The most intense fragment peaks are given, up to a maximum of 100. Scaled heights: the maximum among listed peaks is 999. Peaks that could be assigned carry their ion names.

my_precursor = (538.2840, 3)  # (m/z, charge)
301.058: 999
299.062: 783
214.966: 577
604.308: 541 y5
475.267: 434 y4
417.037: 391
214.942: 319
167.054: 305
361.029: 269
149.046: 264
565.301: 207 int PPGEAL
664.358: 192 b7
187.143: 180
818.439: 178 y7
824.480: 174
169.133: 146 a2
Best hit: VPPGEALMTLEAQTR
Confidence: 90%
Competing matches: none
Mods: none; Precursor mass error: +0.7 ppm; Intensity explained: 29%; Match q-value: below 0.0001; Source protein: Nicotinate-nucleotide pyrophosphorylase [carboxylating] (nadC, P9WJJ7); Protein positions: 84-98; Stretches of unproven order: V1-L7, T9-L10, A12-R15

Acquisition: The sample was obtained from Mycobacterium tuberculosis. The digest was prepared with trypsin. The spectra were recorded on Q Exactive.